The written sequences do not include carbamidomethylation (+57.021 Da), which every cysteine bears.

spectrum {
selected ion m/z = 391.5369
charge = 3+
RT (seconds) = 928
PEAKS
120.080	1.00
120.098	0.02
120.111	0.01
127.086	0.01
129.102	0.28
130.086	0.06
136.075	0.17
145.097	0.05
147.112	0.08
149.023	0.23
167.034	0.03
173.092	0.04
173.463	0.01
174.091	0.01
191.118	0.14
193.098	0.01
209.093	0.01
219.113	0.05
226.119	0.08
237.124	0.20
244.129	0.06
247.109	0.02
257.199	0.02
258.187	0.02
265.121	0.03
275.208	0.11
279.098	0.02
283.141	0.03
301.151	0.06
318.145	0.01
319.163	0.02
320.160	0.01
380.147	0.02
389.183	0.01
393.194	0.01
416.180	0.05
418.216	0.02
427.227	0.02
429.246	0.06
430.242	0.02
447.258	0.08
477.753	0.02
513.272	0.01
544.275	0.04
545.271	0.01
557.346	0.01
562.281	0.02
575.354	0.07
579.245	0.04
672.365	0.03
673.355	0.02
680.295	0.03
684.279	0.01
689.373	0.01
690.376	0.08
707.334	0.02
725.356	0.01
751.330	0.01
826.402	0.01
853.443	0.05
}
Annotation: 120.080 (F immonium), 129.102 (y1-H2O), 130.086 (y1-NH3), 136.075 (Y immonium), 145.097 (internal AT-CO), 147.112 (y1), 173.092 (internal AT), 191.118 (a2), 219.113 (b2), 237.124 (internal TY-CO), 244.129 (internal N(+0.98)K), 247.109 (internal TY-H2O), 257.199 (y2-H2O), 265.121 (internal TY), 275.208 (y2), 279.098 (internal YN(+0.98)), 301.151 (internal N(+0.98)KG), 320.160 (b3), 380.147 (internal TYN(+0.98)), 416.180 (internal N(+0.98)KGD), 418.216 (y7-H2O++), 427.227 (y7++), 429.246 (y4-H2O), 447.258 (y4), 477.753 (y8++), 513.272 (y9++), 557.346 (y5-H2O), 575.354 (y5), 672.365 (y6-H2O), 673.355 (y6-NH3), 690.376 (y6), 853.443 (y7)
Shortlist:
1. FATYN(+0.98)KGDKK (secure, 99%)
Modifications: deamidation on N5
Theoretical neutral mass: 1171.5873 Da
Share of listed intensity explained: 79%
Protein match: Major outer membrane protein (HMPREF0397_1003, D5RCR8)
Organism: Fusobacterium nucleatum
Residues the ladder does not order: G7-D8

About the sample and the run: Sampled organism(s): Fusobacterium nucleatum subsp. nucleatum ATCC 23726. Sample details: strain: ATCC 23726. enzyme=trypsin. Fragmentation: HCD; instrument: Orbitrap Fusion.